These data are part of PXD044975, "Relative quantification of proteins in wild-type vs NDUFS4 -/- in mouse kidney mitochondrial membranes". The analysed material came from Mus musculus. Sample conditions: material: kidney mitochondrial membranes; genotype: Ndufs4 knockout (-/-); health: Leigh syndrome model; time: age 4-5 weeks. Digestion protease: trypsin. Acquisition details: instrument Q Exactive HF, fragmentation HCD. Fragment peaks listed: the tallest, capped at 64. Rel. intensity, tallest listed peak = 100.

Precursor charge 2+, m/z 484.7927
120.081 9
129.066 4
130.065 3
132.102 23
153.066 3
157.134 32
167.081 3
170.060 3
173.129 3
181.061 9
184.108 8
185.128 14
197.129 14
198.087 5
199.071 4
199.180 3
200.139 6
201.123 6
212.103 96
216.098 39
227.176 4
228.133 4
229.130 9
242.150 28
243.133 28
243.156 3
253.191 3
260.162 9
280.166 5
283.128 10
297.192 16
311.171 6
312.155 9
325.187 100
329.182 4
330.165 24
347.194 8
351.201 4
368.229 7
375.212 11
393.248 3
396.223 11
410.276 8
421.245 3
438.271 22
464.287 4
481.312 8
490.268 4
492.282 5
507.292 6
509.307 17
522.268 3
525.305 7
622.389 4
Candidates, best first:
1. LAPNILSQL, 0.99
Elemental formula: C44H77N11O13 | Monoisotopic mass: 967.5702 Da | Intensity explained: 51% | Bonds covered: 6 of 8 | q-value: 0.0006 | Taxon: Mus musculus | Termini: one end was not made by the enzyme | Order not fixed by the main ion series: L1-A2, P3-N4
Explained peaks:
120.081 9 ?
129.066 4 ?
130.065 3 ?
132.102 23 y1
153.066 3 ?
157.134 32 a2
167.081 3 ?
170.060 3 ?
173.129 3 ?
181.061 9 ?
184.108 8 ?
185.128 14 b2
197.129 14 ?
198.087 5 ?
199.071 4 ?
199.180 3 ?
200.139 6 ?
201.123 6 ?
212.103 96 ?
216.098 39 ?
227.176 4 ?
228.133 4 ?
229.130 9 ?
242.150 28 y2-H2O
243.133 28 y2-NH3
243.156 3 ?
253.191 3 ?
260.162 9 y2
280.166 5 ?
283.128 10 ?
297.192 16 ?
311.171 6 ?
312.155 9 ?
325.187 100 internal PNI
329.182 4 y3-H2O
330.165 24 y3-NH3
347.194 8 y3
351.201 4 ?
368.229 7 a4
375.212 11 ?
393.248 3 ?
396.223 11 b4
410.276 8 ?
421.245 3 ?
438.271 22 internal PNIL
464.287 4 ?
481.312 8 a5
490.268 4 ?
492.282 5 b5-NH3
507.292 6 ?
509.307 17 b5
522.268 3 ?
525.305 7 internal PNILS
622.389 4 b6